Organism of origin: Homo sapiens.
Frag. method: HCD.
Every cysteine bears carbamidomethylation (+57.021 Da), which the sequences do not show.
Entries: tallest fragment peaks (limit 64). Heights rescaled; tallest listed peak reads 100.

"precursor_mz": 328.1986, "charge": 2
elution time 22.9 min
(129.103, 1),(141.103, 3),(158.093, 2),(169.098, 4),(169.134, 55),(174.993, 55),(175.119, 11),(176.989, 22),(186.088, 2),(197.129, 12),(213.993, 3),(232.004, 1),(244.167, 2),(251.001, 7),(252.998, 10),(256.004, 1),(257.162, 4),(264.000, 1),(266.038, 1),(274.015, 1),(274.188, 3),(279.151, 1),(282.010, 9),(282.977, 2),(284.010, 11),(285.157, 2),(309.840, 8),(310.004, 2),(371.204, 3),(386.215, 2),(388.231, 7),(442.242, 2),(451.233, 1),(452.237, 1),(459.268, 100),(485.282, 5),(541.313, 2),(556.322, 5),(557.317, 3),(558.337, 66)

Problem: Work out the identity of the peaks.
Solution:
175.119	y(1)+ +R
274.188	y(2)+ +V
388.231	y(3)+ +N
459.268	y(4)+ +A
558.337	y(5)+ +V
197.129	b(2)+ +PV
158.093	y(1)-NH3+
257.162	y(2)-NH3+
371.204	y(3)-NH3+
442.242	y(4)-NH3+
541.313	y(5)-NH3+
169.134	a(2)+
186.088	int. AN
285.157	int. VAN

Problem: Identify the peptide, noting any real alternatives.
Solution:
  PVANVR, 99%

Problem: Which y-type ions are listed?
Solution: y1, y2, y3, y4 and y5.

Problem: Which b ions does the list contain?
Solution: b2.

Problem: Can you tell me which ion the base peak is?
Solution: The peak at m/z 459.268 is assigned to y(4)+, which represents the last 4 residues (ANVR), charge 1+.

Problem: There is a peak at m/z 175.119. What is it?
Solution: The peak at m/z 175.119 belongs to y(1)+, i.e. the last residue (R), charge 1+.